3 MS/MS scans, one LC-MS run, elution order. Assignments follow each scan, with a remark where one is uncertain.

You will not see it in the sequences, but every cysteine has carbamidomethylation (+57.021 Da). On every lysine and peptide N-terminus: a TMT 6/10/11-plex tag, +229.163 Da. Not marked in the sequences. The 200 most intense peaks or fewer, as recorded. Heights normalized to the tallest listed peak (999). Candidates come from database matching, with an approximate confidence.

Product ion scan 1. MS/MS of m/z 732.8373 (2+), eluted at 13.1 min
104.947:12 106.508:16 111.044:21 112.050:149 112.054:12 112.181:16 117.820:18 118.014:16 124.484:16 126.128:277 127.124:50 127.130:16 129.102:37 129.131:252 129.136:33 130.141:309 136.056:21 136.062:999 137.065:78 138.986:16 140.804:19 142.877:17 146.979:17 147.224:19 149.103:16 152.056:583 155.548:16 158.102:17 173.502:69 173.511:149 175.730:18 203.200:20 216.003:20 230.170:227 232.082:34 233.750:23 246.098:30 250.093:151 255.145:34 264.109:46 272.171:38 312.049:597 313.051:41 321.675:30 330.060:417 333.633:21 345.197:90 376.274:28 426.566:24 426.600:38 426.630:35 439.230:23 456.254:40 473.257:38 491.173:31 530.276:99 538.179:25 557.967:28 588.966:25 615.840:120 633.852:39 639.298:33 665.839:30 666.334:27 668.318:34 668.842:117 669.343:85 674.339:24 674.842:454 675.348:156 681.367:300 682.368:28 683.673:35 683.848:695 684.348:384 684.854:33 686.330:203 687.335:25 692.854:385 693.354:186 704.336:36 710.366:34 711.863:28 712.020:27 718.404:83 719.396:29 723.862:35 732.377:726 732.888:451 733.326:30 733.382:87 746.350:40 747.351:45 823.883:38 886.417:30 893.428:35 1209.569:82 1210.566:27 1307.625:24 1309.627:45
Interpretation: DGQSS[Phospho]PQPSPR
Estimated probability: 80%
Also possible: DGQS[Phospho]SPQPSPR (prob. 20%)
These differ only in where the modification sits.
Source protein: F-actin-uncapping protein LRRC16A (CARMIL1, Q5VZK9); Measured neutral mass: 1463.660 Da
Peak annotations (first sequence): 683.848 is precursor-H3PO4^2, 684.348 is precursor-H3PO4^2+i, 130.141 is reporter, 681.367 is y6, 126.128 is reporter, 129.131 is reporter, 230.170 is cleaved tag, 686.330 is b5-H3PO4, 530.276 is b3, 345.197 is b1, 127.124 is reporter, 456.254 is y4, 272.171 is y2, 255.145 is y2-NH3, 129.136 is reporter, 684.854 is precursor-H3PO4^2+2i, 682.368 is y6+i, 687.335 is b5-H3PO4+i, 439.230 is y4-NH3, 127.130 is reporter

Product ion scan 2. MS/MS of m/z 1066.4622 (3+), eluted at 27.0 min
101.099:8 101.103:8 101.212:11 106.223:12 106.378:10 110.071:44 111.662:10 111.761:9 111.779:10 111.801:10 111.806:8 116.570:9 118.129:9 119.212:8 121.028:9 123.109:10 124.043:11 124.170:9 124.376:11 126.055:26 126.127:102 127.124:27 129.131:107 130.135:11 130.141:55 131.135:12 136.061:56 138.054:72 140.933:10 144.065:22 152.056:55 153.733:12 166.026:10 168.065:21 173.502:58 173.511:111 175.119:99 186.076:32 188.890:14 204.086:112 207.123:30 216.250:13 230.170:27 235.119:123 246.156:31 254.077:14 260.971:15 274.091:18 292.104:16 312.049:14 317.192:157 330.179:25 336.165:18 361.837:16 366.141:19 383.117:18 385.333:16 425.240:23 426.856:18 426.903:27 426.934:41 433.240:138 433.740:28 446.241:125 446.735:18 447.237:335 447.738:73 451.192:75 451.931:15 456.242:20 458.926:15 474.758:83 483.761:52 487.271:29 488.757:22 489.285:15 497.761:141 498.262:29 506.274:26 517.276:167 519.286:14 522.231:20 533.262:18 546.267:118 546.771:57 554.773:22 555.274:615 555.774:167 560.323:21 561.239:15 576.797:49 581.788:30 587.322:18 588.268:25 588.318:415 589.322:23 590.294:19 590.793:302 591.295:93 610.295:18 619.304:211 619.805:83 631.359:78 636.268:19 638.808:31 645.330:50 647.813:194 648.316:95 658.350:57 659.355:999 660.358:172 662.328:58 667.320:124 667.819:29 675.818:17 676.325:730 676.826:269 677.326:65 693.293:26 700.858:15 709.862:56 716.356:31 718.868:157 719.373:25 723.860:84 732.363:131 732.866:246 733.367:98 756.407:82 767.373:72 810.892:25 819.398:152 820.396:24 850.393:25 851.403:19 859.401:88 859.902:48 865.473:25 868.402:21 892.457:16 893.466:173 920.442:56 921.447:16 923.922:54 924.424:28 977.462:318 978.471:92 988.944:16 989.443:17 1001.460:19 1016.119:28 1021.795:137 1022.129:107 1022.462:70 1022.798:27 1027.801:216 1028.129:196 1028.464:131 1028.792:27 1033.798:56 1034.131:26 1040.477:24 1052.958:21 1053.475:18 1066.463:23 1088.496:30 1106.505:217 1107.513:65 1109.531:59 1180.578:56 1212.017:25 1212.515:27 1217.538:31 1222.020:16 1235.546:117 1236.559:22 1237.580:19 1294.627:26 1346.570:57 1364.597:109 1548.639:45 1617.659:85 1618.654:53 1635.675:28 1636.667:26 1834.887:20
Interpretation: SEAAAPHTDAGGGLS[Phospho]SDEEEGTSSQAEAAR
Estimated probability: 50%
Also possible: SEAAAPHTDAGGGLSS[Phospho]DEEEGTSSQAEAAR (prob. 50%)
These differ only in where the modification sits.
Source protein: DNA repair protein complementing XP-C cells (XPC, Q01831); Measured neutral mass: 3196.365 Da
Peak annotations (first sequence): 659.355 is b5, 676.325 is b13^2, 555.274 is b9^2, 588.318 is b4, 447.237 is b7^2, 977.462 is y10, 590.793 is b10^2, 676.826 is b13^2+i, 732.866 is b14^2, 1106.505 is y11, 619.304 is b11^2, 647.813 is b12^2, 893.466 is b7, 660.358 is b5+i, 517.276 is b3, 555.774 is b9^2+i, 317.192 is y3, 819.398 is y8, 497.761 is b8^2, 732.363 is y7, 446.241 is b2, 667.320 is b13-H2O^2, 235.119 is PH internal, 546.267 is b9-H2O^2, 1235.546 is y12, 1364.597 is y13, 129.131 is reporter, 126.127 is reporter, 175.119 is y1, 733.367 is b14^2+i, 648.316 is b12^2+i, 591.295 is b10^2+i, 978.471 is y10+i, 723.860 is b14-H2O^2, 619.805 is b11^2+i, 756.407 is b6, 631.359 is a5, 451.192 is PHTD internal, 447.738 is b7^2+i, 767.373 is b15-H3PO4^2, 677.326 is b13^2+2i, 1107.513 is y11+i, 1109.531 is b9, 546.771 is b9-H2O^2+i, 1346.570 is y13-H2O, 1180.578 is b10, 1033.798 is precursor-H3PO4^3, 920.442 is y9, 130.141 is reporter, 645.330 is y6, 1548.639 is y15-H2O, 110.071 is Imm-H, 1217.538 is y12-H2O, 246.156 is y2, 638.808 is b12-H2O^2, 581.788 is b10-H2O^2, 207.123 is PH-CO internal, 1088.496 is y11-H2O, 667.819 is b13-H2O^2+i, 498.262 is b8^2+i, 1635.675 is y16-H3PO4, 127.124 is reporter, 230.170 is cleaved tag, 1636.667 is y16-H3PO4+i, 1034.131 is precursor-H3PO4^3+i, 1294.627 is b12, 810.892 is b16-H3PO4^2, 865.473 is a7, 820.396 is y8+i, 1066.463 is precursor^3, 589.322 is b4+i, 1236.559 is y12+i, 488.757 is b8-H2O^2, 560.323 is a4, 868.402 is b17-H3PO4^2, 522.231 is PHTDA internal, 610.295 is b11-H2O^2, 336.165 is PHT internal, 921.447 is y9+i, 489.285 is a3, 131.135 is reporter, 130.135 is reporter

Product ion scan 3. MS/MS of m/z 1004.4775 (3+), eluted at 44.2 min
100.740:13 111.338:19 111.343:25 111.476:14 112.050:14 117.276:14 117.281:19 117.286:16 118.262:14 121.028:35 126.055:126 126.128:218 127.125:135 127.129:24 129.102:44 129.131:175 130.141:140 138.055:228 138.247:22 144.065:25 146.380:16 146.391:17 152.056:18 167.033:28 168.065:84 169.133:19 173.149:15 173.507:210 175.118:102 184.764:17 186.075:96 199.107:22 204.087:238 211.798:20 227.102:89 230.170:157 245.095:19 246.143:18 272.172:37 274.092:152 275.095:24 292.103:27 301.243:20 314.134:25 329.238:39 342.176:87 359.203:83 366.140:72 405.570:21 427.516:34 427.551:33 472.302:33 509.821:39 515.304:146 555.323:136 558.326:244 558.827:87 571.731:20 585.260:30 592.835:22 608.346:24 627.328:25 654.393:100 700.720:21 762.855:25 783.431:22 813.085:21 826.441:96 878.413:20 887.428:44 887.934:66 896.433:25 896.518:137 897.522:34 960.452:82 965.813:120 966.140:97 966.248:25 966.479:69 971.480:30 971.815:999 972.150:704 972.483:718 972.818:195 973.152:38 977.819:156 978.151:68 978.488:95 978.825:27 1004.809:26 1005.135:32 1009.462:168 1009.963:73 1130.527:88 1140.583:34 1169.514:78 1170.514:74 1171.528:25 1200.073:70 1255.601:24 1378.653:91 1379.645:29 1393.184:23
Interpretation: VADAKGDS[Phospho]ESEEDEDLEVPVPSR
Estimated probability: 85%
Also possible: VADAKGDSES[Phospho]EEDEDLEVPVPSR (prob. 15%)
These differ only in where the modification sits.
Calculated mass: 3010.4062 Da; Source protein: cAMP-dependent protein kinase type II-alpha regulatory subunit (PRKAR2A, P13861); Measured neutral mass: 3010.411 Da
Peak annotations (first sequence): 971.815 is precursor-H3PO4^3, 972.483 is precursor-H3PO4^3+2i, 972.150 is precursor-H3PO4^3+i, 558.326 is b7^2, 126.128 is reporter, 972.818 is precursor-H3PO4^3+3i, 129.131 is reporter, 1009.462 is b15-H3PO4^2, 230.170 is cleaved tag, 515.304 is b3, 130.141 is reporter, 896.518 is y8, 555.323 is y5, 127.125 is reporter, 175.118 is y1, 654.393 is y6, 1130.527 is b17-H3PO4^2, 558.827 is b7^2+i, 342.176 is y3-NH3, 359.203 is y3, 1009.963 is b15-H3PO4^2+i, 1200.073 is y20-H3PO4^2, 887.934 is b13-H3PO4^2+i, 887.428 is b13-H3PO4^2, 329.238 is b1, 1140.583 is y10, 897.522 is y8+i, 472.302 is b5^2, 1255.601 is y11, 127.129 is reporter, 592.835 is b8-H3PO4^2, 783.431 is y7, 301.243 is a1

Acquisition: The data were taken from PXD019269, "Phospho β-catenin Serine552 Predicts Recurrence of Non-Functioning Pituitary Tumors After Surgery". Source species: Homo sapiens. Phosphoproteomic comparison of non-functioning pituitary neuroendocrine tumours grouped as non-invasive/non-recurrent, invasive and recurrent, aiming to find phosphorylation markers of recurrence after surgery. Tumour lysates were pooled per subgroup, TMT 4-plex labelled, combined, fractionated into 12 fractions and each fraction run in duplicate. Sample details: material: pituitary tumour tissue; clinical group: non-functioning pituitary tumour; extract: TiO2 phosphopeptide enrichment; tmt channels: non-invasive/non-recurrent (126), invasive (127, 129), recurrent (130); fraction: bRPLC fraction 9. Cleaved with trypsin. Spectra were acquired by HCD fragmentation; the instrument was LTQ Orbitrap.